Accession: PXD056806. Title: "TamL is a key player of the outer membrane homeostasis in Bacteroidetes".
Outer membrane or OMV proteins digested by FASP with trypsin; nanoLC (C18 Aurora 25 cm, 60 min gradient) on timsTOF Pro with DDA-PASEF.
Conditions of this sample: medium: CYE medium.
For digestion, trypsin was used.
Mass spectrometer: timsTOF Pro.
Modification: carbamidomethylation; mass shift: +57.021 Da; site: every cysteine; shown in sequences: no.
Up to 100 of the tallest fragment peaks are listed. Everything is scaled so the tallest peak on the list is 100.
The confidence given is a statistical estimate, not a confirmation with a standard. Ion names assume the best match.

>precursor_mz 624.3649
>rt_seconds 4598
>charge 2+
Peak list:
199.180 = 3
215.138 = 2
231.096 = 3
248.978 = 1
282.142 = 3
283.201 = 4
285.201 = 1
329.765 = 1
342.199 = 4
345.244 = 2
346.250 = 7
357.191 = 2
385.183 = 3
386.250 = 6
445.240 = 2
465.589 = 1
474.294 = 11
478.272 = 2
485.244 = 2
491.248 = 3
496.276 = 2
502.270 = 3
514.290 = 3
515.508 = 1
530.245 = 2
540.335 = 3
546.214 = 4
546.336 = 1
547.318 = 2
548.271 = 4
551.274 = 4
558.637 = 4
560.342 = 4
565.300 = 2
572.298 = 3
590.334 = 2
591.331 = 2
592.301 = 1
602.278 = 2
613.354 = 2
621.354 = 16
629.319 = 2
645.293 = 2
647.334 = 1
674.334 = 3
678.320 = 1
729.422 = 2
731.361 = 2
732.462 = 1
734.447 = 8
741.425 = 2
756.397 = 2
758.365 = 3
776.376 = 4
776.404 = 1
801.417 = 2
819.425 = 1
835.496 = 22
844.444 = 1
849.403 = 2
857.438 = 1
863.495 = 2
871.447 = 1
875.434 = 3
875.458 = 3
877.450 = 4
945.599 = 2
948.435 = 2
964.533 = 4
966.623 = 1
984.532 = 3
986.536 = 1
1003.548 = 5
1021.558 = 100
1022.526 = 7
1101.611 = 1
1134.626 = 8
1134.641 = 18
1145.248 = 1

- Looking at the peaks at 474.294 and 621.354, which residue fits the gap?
  Peak-to-peak difference 147.060; matches phenylalanine (F), residue mass 147.068.

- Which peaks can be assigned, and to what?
    345.24 y3 +VVK
  474.29 y4 +E
  621.35 y5 +F
  734.45 y6 +L
  835.50 y7 +T
  964.53 y8 +E
  1021.56 y9 +G
  1134.64 y10 +L
  514.29 b5
  1101.61 b10
  1003.55 y9-H2O
  502.27 y9-H2O²⁺
  496.28 b5-H2O
  984.53 b9-H2O
  199.18 a2
  215.14 int. TL
  231.10 int. ET
  491.25 int. ETLF

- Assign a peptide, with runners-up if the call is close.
  LLGETLFEVVK, 0.99

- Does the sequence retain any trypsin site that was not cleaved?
  Zero missed sites.